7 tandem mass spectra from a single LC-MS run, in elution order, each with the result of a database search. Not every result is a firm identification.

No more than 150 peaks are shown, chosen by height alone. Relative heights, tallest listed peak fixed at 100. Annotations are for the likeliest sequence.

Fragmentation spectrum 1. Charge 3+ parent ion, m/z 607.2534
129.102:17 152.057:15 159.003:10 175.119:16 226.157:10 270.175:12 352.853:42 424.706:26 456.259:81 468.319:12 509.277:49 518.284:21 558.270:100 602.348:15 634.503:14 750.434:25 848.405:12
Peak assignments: no assignments
Possible peptides: unknown

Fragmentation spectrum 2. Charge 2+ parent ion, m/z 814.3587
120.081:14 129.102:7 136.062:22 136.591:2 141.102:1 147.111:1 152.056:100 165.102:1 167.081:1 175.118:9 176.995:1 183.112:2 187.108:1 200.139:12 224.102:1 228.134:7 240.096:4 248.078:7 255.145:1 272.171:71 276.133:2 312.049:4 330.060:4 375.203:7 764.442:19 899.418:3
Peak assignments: imm. F = 120.081, y1 = 175.118, a2 = 200.139, b2 = 228.134, y2-NH3 = 255.145, y2 = 272.171, internal-FQ = 276.133, b3 = 375.203, y8-H3PO4 = 899.418
Possible peptides:
#1 NLFQQQSS(ph)EVDPR (toss-up)
#2 NLFQQQS(ph)SEVDPR (toss-up)
Taxon: Mus musculus

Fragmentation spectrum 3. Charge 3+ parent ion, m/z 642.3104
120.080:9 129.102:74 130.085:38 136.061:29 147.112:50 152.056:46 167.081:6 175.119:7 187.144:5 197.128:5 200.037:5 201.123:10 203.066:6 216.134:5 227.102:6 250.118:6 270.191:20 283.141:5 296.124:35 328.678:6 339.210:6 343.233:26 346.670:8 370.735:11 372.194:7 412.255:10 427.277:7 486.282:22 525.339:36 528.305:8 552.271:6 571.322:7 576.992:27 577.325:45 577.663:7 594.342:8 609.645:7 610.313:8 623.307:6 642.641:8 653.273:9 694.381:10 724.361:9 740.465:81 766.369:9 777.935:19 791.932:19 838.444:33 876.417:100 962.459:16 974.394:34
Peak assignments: imm. F = 120.080, y1-H2O = 129.102, y1-NH3 = 130.085, y1 = 147.112, internal-PV = 197.128, internal-IS = 201.123, internal-SD = 203.066, internal-SK = 216.134, b2 = 270.191, b3-H3PO4 = 339.210, y3 = 343.233, y7-H3PO4++ = 370.735, y4-H3PO4 = 412.255, y8-H3PO4++ = 427.277, b4-H3PO4 = 486.282, y5-H3PO4 = 525.339, y10-H3PO4++ = 528.305, p-H3PO4+++ = 609.645, b5-H2O = 653.273, y7-H3PO4 = 740.465, y7 = 838.444, b8-H3PO4 = 876.417, b8 = 974.394
Possible peptides:
#1 RIS(ph)FSTSDISKLS(ph)PVK (very likely)
#2 RISFS(ph)TSDISKLS(ph)PVK (long shot)
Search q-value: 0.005
Taxon: Mus musculus
Residues whose order the peaks leave open: R1-I2, S3-D8, S10-S13, P14-V15

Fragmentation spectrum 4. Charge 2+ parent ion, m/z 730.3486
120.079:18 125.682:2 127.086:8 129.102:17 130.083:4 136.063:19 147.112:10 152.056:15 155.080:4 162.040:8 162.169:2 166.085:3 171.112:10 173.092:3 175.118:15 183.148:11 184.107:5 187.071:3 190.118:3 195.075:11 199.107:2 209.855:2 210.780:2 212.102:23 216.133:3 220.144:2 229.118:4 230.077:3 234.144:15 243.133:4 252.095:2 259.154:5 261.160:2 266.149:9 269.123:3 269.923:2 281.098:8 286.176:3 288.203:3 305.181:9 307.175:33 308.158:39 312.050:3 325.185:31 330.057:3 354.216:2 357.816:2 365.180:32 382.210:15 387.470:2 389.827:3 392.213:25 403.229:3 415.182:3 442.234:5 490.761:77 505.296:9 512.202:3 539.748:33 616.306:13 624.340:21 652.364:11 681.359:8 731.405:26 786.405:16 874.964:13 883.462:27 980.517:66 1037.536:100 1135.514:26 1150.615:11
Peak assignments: internal-GP-CO = 127.086, internal-GP = 155.080, internal-LG = 171.112, y1 = 175.118, a2 = 184.107, b2-NH3 = 195.075, b2 = 212.102, internal-LD = 229.118, b3-H2O = 307.175, b3-NH3 = 308.158, b3 = 325.185, b4-NH3 = 365.180, b4 = 382.210, y3 = 403.229, y9-H3PO4++ = 442.234, y10-H3PO4++ = 490.761, y10++ = 539.748, b7-NH3 = 616.306, y13-H3PO4++ = 624.340, p-H3PO4++ = 681.359, y8-H3PO4 = 786.405, y9-H3PO4 = 883.462, y10-H3PO4 = 980.517, y11-H3PO4 = 1037.536, y11 = 1135.514, y12-H3PO4 = 1150.615
Possible peptides:
#1 NPLGPPGLS(ph)GSLDR (toss-up)
#2 NPLGPPGLSGS(ph)LDR (toss-up)
Taxon: Mus musculus

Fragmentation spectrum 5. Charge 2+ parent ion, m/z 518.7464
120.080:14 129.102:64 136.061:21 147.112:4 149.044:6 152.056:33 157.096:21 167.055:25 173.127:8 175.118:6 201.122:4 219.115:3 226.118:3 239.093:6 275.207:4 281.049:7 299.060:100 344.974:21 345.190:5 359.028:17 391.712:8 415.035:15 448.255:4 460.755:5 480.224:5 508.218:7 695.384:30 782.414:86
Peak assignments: no assignments
Possible peptides: not identified

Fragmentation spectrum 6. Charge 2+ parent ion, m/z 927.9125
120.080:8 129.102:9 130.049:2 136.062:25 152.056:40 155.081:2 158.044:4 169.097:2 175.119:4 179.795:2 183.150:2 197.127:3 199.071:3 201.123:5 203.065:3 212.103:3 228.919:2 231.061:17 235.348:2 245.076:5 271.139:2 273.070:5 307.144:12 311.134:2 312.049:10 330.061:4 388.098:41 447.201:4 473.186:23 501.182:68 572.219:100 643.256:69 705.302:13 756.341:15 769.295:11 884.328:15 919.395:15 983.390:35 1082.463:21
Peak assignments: no assignments
Possible peptides: no confident match

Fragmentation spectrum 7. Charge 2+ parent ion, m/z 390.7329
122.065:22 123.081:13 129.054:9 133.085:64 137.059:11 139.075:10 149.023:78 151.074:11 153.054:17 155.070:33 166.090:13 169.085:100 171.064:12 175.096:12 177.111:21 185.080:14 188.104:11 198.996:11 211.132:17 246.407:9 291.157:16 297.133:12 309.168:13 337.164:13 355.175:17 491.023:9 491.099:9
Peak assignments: no assignments
Possible peptides: no reliable match

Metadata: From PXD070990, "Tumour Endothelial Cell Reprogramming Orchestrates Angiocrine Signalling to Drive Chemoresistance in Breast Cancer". Species of origin: Mus musculus. The study asks how doxorubicin-induced reprogramming of tumour endothelial cells alters angiocrine signalling and promotes chemoresistance in the MMTV-PyMT mouse breast cancer model. For phosphoproteomics, MMTV-PyMT tumour-derived cancer cells were primed with conditioned media from tumour endothelial cells treated with vehicle or doxorubicin, then treated with vehicle (PBS) or doxorubicin for 45 minutes or 2 days. The sample: strain: MMTV-PyMT tumour-derived cancer cells; material: cultured tumour epithelial cells; time: 2 days; extract: phosphopeptides (TiO2 enrichment). The digest was prepared with trypsin. What were the spectra measured on? Q Exactive.